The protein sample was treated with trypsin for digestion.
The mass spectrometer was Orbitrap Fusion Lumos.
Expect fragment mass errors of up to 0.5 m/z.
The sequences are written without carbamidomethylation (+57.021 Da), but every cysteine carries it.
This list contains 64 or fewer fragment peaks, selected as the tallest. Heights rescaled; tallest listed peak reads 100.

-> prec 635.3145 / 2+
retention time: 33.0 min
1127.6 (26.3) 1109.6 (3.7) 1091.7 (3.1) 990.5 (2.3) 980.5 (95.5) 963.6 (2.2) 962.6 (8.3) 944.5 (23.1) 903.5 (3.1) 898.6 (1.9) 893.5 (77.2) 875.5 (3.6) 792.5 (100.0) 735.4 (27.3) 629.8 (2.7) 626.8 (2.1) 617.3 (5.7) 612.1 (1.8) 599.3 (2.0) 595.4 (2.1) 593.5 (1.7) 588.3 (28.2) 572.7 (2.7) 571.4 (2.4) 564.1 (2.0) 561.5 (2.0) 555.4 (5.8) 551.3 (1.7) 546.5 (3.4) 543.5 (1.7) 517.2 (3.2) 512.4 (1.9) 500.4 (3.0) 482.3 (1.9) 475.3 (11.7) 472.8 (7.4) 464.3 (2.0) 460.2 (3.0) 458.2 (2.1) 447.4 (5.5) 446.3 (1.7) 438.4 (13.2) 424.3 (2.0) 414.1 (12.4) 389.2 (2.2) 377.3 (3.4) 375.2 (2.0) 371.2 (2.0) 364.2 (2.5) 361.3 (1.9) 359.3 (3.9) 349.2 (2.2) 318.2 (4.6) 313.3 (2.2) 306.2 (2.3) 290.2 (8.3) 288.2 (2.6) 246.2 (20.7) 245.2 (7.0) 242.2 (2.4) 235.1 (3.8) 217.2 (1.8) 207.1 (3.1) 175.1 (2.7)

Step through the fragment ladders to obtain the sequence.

For the precursor at m/z 635.3145 in charge state 2+, the neutral mass is 1268.614 Da.

Reading from the C-terminal end, the y series starts at water plus a proton (19.018):
y1 175.1: +156.1 = R
y2 246.2: +71.1 = A
y3 361.3: +115.1 = D
y4 475.3: +114.0 = N
y5 588.3: +113.0 = L/I
y6 735.4: +147.1 = F
y7 792.5: +57.1 = G
y8 893.5: +101.0 = T
y9 980.5: +87.0 = S
y10 1127.6: +147.1 = F
Gap from the last y ion to MH+: 142.0 = possibly A + A

Series: b; read from: N-terminus; start: a proton (1.007):
b? 290.2: +289.2 = a gap that fits C(+57.02) + E (order open)
b? 377.3: +87.1 = S

Reading, N- to C-terminus: [gap 142.0]FSTGFLNDAR (unresolved stretches are given as masses). Mass does not tell L from I, so L stands for either.

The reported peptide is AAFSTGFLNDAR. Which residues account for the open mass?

142.0 Da is AA, whose residues add up to 142.074.
The whole peptide comes to 1268.615 Da, against 1268.614 measured.

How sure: secure
Fragment matches: 175.1 y1+ | 246.2 y2+ | 290.2 b3+ | 349.2 a4+ | 361.3 y3+ | 377.3 b4+ | 438.4 y8-H2O++ | 447.4 y8++ | 458.2 y4-NH3+ | 460.2 b5-H2O+ | 475.3 y4+ | 517.2 b6-H2O+ | 571.4 y5-NH3+ | 588.3 y5+ | 735.4 y6+ | 792.5 y7+ | 875.5 y8-H2O+ | 893.5 y8+ | 962.6 y9-H2O+ | 963.6 y9-H2O+ isotope | 980.5 y9+ | 1109.6 y10-H2O+ | 1127.6 y10+